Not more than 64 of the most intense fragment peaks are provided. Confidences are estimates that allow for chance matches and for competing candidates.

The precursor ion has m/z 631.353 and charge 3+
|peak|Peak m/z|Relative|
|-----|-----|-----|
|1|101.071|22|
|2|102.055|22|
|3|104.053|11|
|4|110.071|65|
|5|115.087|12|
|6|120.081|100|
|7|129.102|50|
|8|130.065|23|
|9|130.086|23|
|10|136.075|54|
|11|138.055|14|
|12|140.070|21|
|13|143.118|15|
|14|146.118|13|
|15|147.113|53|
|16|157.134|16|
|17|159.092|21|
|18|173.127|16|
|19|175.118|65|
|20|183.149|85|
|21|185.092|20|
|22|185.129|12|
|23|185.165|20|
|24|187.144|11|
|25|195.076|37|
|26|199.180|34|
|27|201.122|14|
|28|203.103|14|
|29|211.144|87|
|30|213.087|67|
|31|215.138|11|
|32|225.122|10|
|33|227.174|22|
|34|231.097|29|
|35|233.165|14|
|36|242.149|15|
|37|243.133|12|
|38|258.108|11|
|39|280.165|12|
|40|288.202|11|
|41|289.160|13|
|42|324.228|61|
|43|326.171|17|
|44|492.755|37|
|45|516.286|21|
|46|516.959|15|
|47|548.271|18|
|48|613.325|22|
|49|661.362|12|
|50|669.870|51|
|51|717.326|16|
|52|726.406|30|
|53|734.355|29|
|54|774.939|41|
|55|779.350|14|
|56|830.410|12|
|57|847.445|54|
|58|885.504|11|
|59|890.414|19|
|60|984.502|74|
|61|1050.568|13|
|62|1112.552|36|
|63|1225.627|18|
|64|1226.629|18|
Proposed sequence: ETLPLLLQHLW[+31.9898]QVNR - 90%
Formula: C86H138N24O24
Calculated mass: 1891.0316 Da
Bond coverage: 12 of 14
Taxon: Homo sapiens
Labelled peaks:
ion	m/z
internal-LP	211.144
internal-LP-CO	183.149
y7+	984.502
b2-H2O+	213.087
y1+	175.118
H immonium	110.071
internal-LPL	324.228
y6+	847.445
y10++	669.870
y12++	774.939
y7++	492.755
y8+	1112.552
internal-LL-CO	199.180
y11++	726.406
b2+	231.097
y5+	734.355
internal-LL	227.174
Q immonium	101.071
a1+	102.055
y9++	613.325
y4+	516.286
W immonium	159.092
y9+ 13C	1226.629
y8-NH3++	548.271
y9+	1225.627
b3-H2O+	326.171
y5-NH3+	717.326
y12+++	516.959
internal-LQ	242.149
a2+	203.103
y2+	289.160
y10-NH3++	661.362
y6-NH3+	830.410
internal-TL	215.138
internal-TL-CO	187.144

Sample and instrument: The sample was taken from Homo sapiens. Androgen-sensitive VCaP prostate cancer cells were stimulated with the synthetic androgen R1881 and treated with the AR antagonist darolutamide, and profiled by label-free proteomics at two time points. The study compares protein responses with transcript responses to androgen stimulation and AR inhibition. Sample details: strain: VCaP; material: prostate cancer cell line. The digest was prepared with trypsin. The measurements used Q Exactive Plus as the mass spectrometer and HCD for fragmentation.